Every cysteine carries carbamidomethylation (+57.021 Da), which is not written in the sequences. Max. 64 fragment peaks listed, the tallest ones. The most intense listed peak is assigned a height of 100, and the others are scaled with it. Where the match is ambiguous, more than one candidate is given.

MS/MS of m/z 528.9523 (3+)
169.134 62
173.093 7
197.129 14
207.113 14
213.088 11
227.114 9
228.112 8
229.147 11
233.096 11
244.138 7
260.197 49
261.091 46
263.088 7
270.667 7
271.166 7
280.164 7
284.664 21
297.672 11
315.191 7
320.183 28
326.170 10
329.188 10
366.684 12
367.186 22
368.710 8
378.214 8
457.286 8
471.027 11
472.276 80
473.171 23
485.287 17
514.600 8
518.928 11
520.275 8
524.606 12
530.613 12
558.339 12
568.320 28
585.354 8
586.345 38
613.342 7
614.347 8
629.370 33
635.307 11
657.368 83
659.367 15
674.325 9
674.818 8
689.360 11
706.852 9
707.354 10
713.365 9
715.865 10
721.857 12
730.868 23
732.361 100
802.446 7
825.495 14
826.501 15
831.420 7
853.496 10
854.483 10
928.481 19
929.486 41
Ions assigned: 260.197 y(2) +LK | 472.276 y(4) +PD | 635.307 y(5) +M[+31.9898] | 732.361 y(6) +P | 366.684 y(6)++ | 928.481 y(8) +PV | 244.138 b(2) +SR | 485.287 b(4) +LQ | 657.368 b(6) +TA | 329.188 b(6)++ | 853.496 b(8) +PV | 227.114 b(2)-NH3 | 568.320 b(5)-H2O | 284.664 b(5)-H2O++ | 320.183 b(6)-H2O++ | 368.710 b(7)-H2O++ | 457.286 a(4) | 629.370 a(6) | 825.495 a(8) | 169.134 internal-PV-CO | 173.093 internal-TA | 197.129 internal-PV | 213.088 internal-PD | 233.096 internal-PM[+31.9898]-CO | 261.091 internal-PM[+31.9898] | 326.170 internal-PDL | 473.171 internal-PM[+31.9898]PD
Assignment: SRLQTAPVPM[+31.9898]PDLK
How sure: strong
Other possibilities: none in contention
Calculated monoisotopic mass: 1583.8341 Da; Precursor mass error: +0.6 ppm; Share of listed intensity explained: 62%; Bonds covered: 7 of 13; From protein: Microtubule-associated protein tau (MAPT, P10636); Species: Homo sapiens; Observed mass: 1583.835 Da; Residues whose order the peaks leave open: S1-R2, L3-Q4, T5-A6, P7-V8, P11-D12, L13-K14

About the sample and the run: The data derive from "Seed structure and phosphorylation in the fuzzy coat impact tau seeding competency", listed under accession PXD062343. Sampled organism(s): Homo sapiens. Recorded for this sample: treatment: GSK3 beta + SAPK4 (MAPK13) + CK1 delta kinases. Protease for the digest: trypsin. Peptides were fragmented with HCD and the spectra were recorded on Orbitrap Exploris 480.